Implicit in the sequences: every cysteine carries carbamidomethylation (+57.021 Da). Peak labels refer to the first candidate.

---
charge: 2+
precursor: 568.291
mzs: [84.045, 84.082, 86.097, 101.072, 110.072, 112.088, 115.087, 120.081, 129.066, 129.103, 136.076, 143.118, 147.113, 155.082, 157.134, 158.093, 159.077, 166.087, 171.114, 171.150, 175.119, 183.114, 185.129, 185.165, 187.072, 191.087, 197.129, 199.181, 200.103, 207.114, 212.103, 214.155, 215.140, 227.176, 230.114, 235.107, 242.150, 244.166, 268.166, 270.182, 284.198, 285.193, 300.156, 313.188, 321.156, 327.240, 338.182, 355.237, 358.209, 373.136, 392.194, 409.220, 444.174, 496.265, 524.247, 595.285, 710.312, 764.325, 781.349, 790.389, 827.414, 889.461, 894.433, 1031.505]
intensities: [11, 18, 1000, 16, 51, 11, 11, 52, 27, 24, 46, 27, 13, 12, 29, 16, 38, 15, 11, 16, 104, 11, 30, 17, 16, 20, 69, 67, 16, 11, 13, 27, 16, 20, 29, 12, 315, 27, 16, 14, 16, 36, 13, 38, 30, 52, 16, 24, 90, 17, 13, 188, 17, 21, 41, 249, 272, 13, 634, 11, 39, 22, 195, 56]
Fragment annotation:
- imm(L/I), 86.097
- a2, 101.072
- imm(R-NH3), 112.088
- b2, 129.066
- imm(Y), 136.076
- int(GL-CO), 143.118
- int(IA-CO), 157.134
- y1-NH3, 158.093
- int(AD-CO), 159.077
- int(GL), 171.114
- y1, 175.119
- int(IA), 185.129
- int(AD), 187.072
- int(LI-CO), 199.181
- int(AY-CO), 207.114
- a3, 214.155
- int(LI), 227.176
- int(AY), 235.107
- b3, 242.150
- int(GLI), 284.198
- int(IAD), 300.156
- y2-NH3, 321.156
- a4, 327.240
- y2, 338.182
- b4, 355.237
- int(ADAD), 373.136
- y3-NH3, 392.194
- y3, 409.220
- y4, 524.247
- y5, 595.285
- y6, 710.312
- y7-NH3, 764.325
- y7, 781.349
- y8, 894.433
Proposed sequence: AGLIADADAYR (firm, 99%)
Modified residues: none
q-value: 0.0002
Organism: Streptomyces rimosus
Order not fixed by the main ion series: A1-G2

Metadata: Source organism: Streptomyces rimosus subsp. rimosus. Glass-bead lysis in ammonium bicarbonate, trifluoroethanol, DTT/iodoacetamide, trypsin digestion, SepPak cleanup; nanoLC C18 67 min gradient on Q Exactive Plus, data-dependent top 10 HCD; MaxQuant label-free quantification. Conditions of this sample: material: cells. The digest was prepared with trypsin. Peaks come from MaxQuant's processed lists, in which most multiply charged fragments are given as 1+.